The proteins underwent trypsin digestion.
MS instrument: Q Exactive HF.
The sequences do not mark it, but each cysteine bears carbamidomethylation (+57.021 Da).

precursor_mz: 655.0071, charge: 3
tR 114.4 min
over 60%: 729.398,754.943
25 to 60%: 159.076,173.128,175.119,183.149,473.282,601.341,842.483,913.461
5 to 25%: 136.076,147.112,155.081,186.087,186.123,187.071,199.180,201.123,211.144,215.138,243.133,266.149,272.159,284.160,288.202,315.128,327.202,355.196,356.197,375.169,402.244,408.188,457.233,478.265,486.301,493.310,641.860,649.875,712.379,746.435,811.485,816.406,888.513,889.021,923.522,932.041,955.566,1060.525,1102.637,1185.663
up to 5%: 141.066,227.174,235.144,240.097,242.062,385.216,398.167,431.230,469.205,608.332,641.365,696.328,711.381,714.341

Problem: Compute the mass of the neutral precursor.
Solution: M = (m/z − 1.00728) × 3 = 1961.999 Da.

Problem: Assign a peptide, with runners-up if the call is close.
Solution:
1. DAQTANIM[+15.9949]FLIQQANLR (firm)

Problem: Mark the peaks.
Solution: {"y_6": 729.40, "y_7": 842.48, "y_5": 601.34, "y_1": 175.12, "a_2": 159.08, "y_4": 473.28, "y_8": 955.57, "y_9": 1102.64, "y_6-NH3": 712.38, "b_2": 187.07, "b_3": 315.13, "y_3": 402.24, "y_2": 288.20, "NIM[+15.9949] internal": 375.17, "y_3-NH3": 385.22, "b_7-H2O": 696.33, "b_4-H2O": 398.17, "b_7": 714.34, "b_5-H2O": 469.21}

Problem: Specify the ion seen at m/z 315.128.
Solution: m/z 315.128 is b_3: the first 3 residues (DAQ), charge 1+.

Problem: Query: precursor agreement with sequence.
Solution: Using the theoretical m/z of 655.0070, one obtains an error of +0.1 ppm.

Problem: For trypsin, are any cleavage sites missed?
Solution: No site was missed.